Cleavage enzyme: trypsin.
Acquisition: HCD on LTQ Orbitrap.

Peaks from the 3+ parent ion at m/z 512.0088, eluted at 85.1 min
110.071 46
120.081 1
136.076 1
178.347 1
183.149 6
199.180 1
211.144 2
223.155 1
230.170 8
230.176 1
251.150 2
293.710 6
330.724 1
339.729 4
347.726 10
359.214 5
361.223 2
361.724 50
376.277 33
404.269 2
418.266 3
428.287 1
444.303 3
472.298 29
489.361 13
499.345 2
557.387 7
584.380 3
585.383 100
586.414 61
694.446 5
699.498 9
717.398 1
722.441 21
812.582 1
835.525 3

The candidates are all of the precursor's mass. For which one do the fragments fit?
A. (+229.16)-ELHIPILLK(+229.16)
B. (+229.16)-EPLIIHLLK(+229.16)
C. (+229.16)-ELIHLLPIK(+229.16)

Answer: C

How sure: firm, 99%
Ion assignments:
m/z 376.277: y1
m/z 489.361: y2
m/z 586.414: y3
m/z 293.710: y3++
m/z 699.498: y4
m/z 812.582: y5
m/z 359.214: b1
m/z 472.298: b2
m/z 585.383: b3
m/z 722.441: b4
m/z 361.724: b4++
m/z 835.525: b5
m/z 418.266: b5++
m/z 444.303: a2
m/z 557.387: a3
m/z 694.446: a4
m/z 183.149: internal LP-CO
m/z 211.144: internal LP
m/z 223.155: internal IH-CO
m/z 251.150: internal IH
m/z 110.071: H immonium
m/z 230.170: cleaved tag